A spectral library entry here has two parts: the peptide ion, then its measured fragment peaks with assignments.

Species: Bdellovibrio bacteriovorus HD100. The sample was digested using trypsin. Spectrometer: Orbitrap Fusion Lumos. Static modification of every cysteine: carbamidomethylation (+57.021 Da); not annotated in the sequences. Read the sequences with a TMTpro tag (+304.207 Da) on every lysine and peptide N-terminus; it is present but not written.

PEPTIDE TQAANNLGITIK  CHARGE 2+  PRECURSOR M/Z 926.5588
216.035 -> 47
226.824 -> 1000
232.177 -> 56
233.181 -> 133
250.433 -> 50
288.865 -> 45
305.215 -> 204 cleaved tag
338.184 -> 75
371.095 -> 47
406.263 -> 197 b1
418.300 -> 107
451.319 -> 615 y1
477.000 -> 66
534.322 -> 209 b2
564.401 -> 244 y2
577.363 -> 89 a3
605.355 -> 293 b3
638.347 -> 114
665.450 -> 444 y3
676.393 -> 322 b4
745.290 -> 61
751.436 -> 66
778.533 -> 59 y4
790.440 -> 169 b5
835.558 -> 450 y5
904.476 -> 256 b6
917.560 -> 142 parent-18^2
918.045 -> 263 parent-17^2
948.640 -> 76 y6
1017.561 -> 289 b7
1062.689 -> 112 y7
1074.585 -> 262 b8
1087.630 -> 71
1187.668 -> 298 b9
1247.764 -> 113 y9
1270.721 -> 73 b10-18
1288.729 -> 136 b10
1318.812 -> 114 y10
1401.807 -> 110 b11
1429.824 -> 69 y11-17
1673.955 -> 90
1674.961 -> 143
1675.989 -> 68
1690.992 -> 194
1691.982 -> 793
Confidence: 99%

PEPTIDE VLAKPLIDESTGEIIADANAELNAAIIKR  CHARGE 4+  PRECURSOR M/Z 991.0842
226.813 -> 447
226.829 -> 860
232.146 -> 65
233.180 -> 111
348.743 -> 60
376.286 -> 70 a1
404.283 -> 185 b1
452.820 -> 80 y5^2
510.357 -> 71
510.857 -> 620 b4^2
607.422 -> 73 y2
615.925 -> 313 b6^2
672.465 -> 363 b7^2
701.937 -> 113 y10^2
729.481 -> 93
729.982 -> 494 b8^2
794.486 -> 309 b9^2
816.151 -> 74
838.018 -> 87 b10^2
838.521 -> 100 b10^2 iso1
851.991 -> 159 y13^2
859.570 -> 133
879.540 -> 79 b11-18^2
887.508 -> 352 y14^2
888.539 -> 102 b11^2
944.047 -> 315 y15^2
981.573 -> 1000 b13^2
986.830 -> 275 parent-17^4
1000.604 -> 145 y16^2
1001.092 -> 91
1020.698 -> 166 b4
1038.113 -> 470 b14^2
1089.710 -> 214 y7
1093.630 -> 97 y18^2
1094.652 -> 191 b15^2
1144.652 -> 93
1186.697 -> 94 y28^3
1187.012 -> 104
1187.673 -> 177 b17^2
1252.188 -> 201 y21^2
1267.401 -> 329
1310.211 -> 101
1389.699 -> 98
1471.311 -> 146 y25^2
1516.908 -> 113 y11
1587.939 -> 99 y12
1702.962 -> 79 y13
1774.005 -> 191 y14
1821.010 -> 95
1822.018 -> 140
1827.052 -> 89
2161.239 -> 84
2980.741 -> 298
3337.264 -> 97
Confidence: 99%

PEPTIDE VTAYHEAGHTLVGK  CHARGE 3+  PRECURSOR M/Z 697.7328
110.071 -> 347 imm H
221.084 -> 148
225.042 -> 271
226.815 -> 357
226.831 -> 199
230.170 -> 78
239.095 -> 369
281.051 -> 80
295.103 -> 261
296.135 -> 66 int GHT
299.061 -> 172
305.217 -> 56
313.113 -> 52
349.161 -> 54
355.069 -> 37
359.030 -> 36
367.172 -> 105 int AGHT
369.121 -> 169
388.289 -> 43
404.283 -> 243 b1
438.749 -> 293 b5^2
451.319 -> 186 y1
470.797 -> 80 y6-18^2
479.804 -> 69 y6^2
489.274 -> 78
503.269 -> 494 b6^2
505.331 -> 128 b2
508.341 -> 1000 y2
538.789 -> 276 b7^2
567.298 -> 339 b8^2
576.368 -> 282 b3
607.410 -> 709 y3
621.831 -> 437
664.342 -> 205
677.344 -> 396 b10-18^2
677.847 -> 458 b10-18^2 iso1
686.352 -> 225 b10^2
692.063 -> 232 parent-17^3
711.437 -> 112 a4
720.492 -> 471 y4
733.890 -> 128 b11-18^2
734.392 -> 188 b11-18^2 iso1
739.431 -> 579 b4
742.893 -> 219 b11^2
792.929 -> 152
821.445 -> 57
821.539 -> 354 y5
845.398 -> 36
848.498 -> 41 a5
876.491 -> 212 b5
930.510 -> 73
957.021 -> 120
960.030 -> 101
965.531 -> 125
966.030 -> 275
968.536 -> 130
969.038 -> 240
1005.529 -> 231 b6
1015.625 -> 62 y7
1076.572 -> 116 b7
1083.510 -> 48
1086.664 -> 77 y8
1133.588 -> 176 b8
1155.985 -> 59
1215.701 -> 67 y9
1322.414 -> 41
1768.907 -> 63
1769.931 -> 82
1770.912 -> 54
1771.907 -> 67
Confidence: 99%

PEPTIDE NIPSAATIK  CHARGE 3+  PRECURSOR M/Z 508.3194
226.118 -> 31
226.822 -> 252
230.170 -> 61
232.177 -> 38
233.179 -> 47
238.118 -> 57
251.159 -> 68
251.660 -> 70
265.156 -> 90
305.214 -> 114 cleaved tag
315.199 -> 50
349.711 -> 133
358.701 -> 70
371.233 -> 50
372.702 -> 56
376.251 -> 55
385.230 -> 115
388.288 -> 101
392.246 -> 115
410.202 -> 40
415.246 -> 129
419.257 -> 453 b1
447.289 -> 49
450.318 -> 40
451.320 -> 1000 y1
461.304 -> 44
463.753 -> 37
504.346 -> 170 a2
522.355 -> 52
529.304 -> 153
532.341 -> 856 b2
561.331 -> 334
564.348 -> 62
564.402 -> 297 y2
613.883 -> 80
628.900 -> 33
665.450 -> 167 y3
670.423 -> 35
674.415 -> 164
675.430 -> 40
695.389 -> 38
698.416 -> 231 b4-18
716.426 -> 185 b4
718.476 -> 38 y4-18
724.486 -> 22
736.488 -> 41 y4
759.468 -> 33 a5
769.451 -> 27 b5-18
787.463 -> 145 b5
789.514 -> 18 y5-18
807.525 -> 14 y5
837.572 -> 12
854.973 -> 13
858.506 -> 57 b6
876.547 -> 19 y6-18
894.557 -> 20 y6
941.538 -> 68 b7-18
959.542 -> 15 b7
971.563 -> 13
973.593 -> 13 y7-18
994.587 -> 13
1065.629 -> 25
1066.619 -> 31
1095.648 -> 15
1096.662 -> 22
1130.342 -> 12
1156.118 -> 12
1226.708 -> 28
Confidence: 99%